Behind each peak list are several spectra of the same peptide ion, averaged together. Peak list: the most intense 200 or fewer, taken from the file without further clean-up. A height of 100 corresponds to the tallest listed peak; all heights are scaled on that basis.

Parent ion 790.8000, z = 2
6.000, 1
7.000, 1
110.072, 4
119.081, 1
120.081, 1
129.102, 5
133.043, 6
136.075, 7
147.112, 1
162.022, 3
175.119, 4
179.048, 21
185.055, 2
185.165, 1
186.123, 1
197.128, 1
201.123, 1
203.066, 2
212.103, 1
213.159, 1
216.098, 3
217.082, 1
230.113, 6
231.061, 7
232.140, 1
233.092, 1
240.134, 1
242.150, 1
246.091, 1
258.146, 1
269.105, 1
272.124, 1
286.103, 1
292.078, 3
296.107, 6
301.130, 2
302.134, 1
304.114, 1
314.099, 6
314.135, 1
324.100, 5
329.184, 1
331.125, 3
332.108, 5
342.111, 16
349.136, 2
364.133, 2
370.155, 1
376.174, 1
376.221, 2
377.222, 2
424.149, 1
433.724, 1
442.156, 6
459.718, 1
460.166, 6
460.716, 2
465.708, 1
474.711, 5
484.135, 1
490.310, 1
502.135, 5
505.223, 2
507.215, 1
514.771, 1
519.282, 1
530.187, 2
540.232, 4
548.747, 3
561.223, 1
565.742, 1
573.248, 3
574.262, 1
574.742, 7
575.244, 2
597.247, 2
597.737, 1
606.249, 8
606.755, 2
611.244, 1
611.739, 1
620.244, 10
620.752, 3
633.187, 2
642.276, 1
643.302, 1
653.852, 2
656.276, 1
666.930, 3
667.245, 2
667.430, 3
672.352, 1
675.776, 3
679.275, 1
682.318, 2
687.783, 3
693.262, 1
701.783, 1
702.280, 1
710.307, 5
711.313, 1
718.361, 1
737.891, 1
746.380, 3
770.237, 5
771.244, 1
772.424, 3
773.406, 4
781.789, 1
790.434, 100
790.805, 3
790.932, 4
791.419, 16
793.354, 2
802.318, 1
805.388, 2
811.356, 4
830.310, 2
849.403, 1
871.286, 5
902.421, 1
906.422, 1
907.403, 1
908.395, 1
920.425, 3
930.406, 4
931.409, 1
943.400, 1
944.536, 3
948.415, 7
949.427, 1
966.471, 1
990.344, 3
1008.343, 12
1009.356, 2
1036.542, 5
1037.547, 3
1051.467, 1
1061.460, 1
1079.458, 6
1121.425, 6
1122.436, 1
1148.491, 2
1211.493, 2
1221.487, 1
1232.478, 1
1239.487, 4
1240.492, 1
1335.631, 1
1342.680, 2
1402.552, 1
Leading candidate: DDTQIHTHMC(cam)YC(cam)
Conf.: 0.99
Mods: carbamidomethylation on C10 and carbamidomethylation on C12 | Formula: C63H93N19O23S3 | Cleavages seen: 10 of 11 | Protein match: 5-methyltetrahydropteroyltriglutamate--homocysteine methyltransferase (metE, P25665) | Protein positions: 634-645 | Stretches of unproven order: none
Labelled peaks: H immonium = 110.072, C(cam) immonium = 133.043, Y immonium = 136.075, y1+ = 179.048, a2+ = 203.066, internal TQ-H2O = 212.103, internal DT = 217.082, internal TQ = 230.113, b2+ = 231.061, internal QI = 242.150, internal HM = 269.105, internal MC(cam) = 292.078, a3+ = 304.114, b3-H2O+ = 314.099, y2-H2O+ = 324.100, b3+ = 332.108, y2+ = 342.111, internal THM = 370.155, internal HTH = 376.174, b4-H2O+ = 442.156, b4+ = 460.166, b8-H2O++ = 465.708, b8++ = 474.711, y3-H2O+ = 484.135, y3+ = 502.135, internal HTHM = 507.215, internal THMC(cam) = 530.187, b9++ = 540.232, y8++ = 561.223, b5+ = 573.248, b10-H2O++ = 611.244, b10-NH3++ = 611.739, b10++ = 620.244, b10++ isotope = 620.752, y4+ = 633.187, y10++ = 675.776, a6+ = 682.318, b11++ = 701.783, b11++ isotope = 702.280, b6+ = 710.307, b6+ isotope = 711.313, y5+ = 770.237, y5+ isotope = 771.244, prec-H2O++ = 781.789, prec++ = 790.805, b7-H2O+ = 793.354, b7+ = 811.356, y6+ = 871.286, a8+ = 920.425, b8-H2O+ = 930.406, b8-H2O+ isotope = 931.409, b8+ = 948.415, b8+ isotope = 949.427, y7-H2O+ = 990.344, y7+ = 1008.343, y7+ isotope = 1009.356, a9+ = 1051.467, b9-H2O+ = 1061.460, b9+ = 1079.458, y8+ = 1121.425, y8+ isotope = 1122.436, a10+ = 1211.493, b10-H2O+ = 1221.487, y9-NH3+ = 1232.478, b10+ = 1239.487, b10+ isotope = 1240.492, b11+ = 1402.552

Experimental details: Species of origin: Escherichia coli. Fragmentation mode: HCD.